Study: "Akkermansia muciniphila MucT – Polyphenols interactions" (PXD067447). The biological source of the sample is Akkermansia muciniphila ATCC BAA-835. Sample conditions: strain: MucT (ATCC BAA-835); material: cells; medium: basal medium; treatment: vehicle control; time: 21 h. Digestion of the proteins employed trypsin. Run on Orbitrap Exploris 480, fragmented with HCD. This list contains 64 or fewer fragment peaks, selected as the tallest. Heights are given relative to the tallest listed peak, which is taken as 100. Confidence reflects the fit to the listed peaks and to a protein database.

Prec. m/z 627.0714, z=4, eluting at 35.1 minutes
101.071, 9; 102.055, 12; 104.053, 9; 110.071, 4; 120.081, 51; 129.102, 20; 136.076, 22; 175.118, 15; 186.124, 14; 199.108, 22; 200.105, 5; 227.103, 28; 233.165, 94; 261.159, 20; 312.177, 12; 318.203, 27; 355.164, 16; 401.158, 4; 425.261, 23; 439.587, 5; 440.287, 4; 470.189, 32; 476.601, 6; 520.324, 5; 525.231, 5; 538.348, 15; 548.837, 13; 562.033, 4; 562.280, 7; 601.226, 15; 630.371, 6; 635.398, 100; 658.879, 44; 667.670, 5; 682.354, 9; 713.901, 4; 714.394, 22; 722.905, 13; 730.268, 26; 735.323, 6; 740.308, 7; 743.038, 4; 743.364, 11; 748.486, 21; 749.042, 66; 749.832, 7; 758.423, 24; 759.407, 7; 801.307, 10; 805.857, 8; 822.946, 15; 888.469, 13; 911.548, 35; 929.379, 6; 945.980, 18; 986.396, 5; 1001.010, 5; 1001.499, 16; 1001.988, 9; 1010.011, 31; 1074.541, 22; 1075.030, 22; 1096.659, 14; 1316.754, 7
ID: FIPEQDMEAQGYGKYLPLLHR 0.99
Modifications: none | Monoisotopic mass: 2504.2522 Da | Matched intensity: 86% | Cleavages seen: 19 of 20 | Organism: Akkermansia muciniphila | Order taken from the database: F1-I2
Matched peaks: immonium Q at 101.071; immonium E at 102.055; immonium M at 104.053; immonium H at 110.071; immonium F at 120.081; immonium Y at 136.076; y1 at 175.118; internal-GK at 186.124; internal-PE-CO at 199.108; internal-AQ at 200.105; internal-PE at 227.103; a2 at 233.165; b2 at 261.159; y2 at 312.177; y5 2+ at 318.203; internal-PEQ at 355.164; y3 at 425.261; y11 3+ at 439.587; internal-PEQD at 470.189; y8 2+ at 520.324; y4 at 538.348; y9 2+ at 548.837; y19 4+ at 562.033; y19 4+ isotope at 562.280; internal-PEQDM at 601.226; y10 2+ at 630.371; y5 at 635.398; y11 2+ at 658.879; y12-NH3 2+ at 714.394; y12 2+ at 722.905; internal-PEQDME at 730.268; y6 at 748.486; y19 3+ at 749.042; y13 2+ at 758.423; y14 2+ at 822.946; y15 2+ at 888.469; y7 at 911.548; y16 2+ at 945.980; y17-H2O 2+ at 1001.010; y17-NH3 2+ at 1001.499; y17 2+ at 1010.011; y18 2+ at 1074.541; y9 at 1096.659; y11 at 1316.754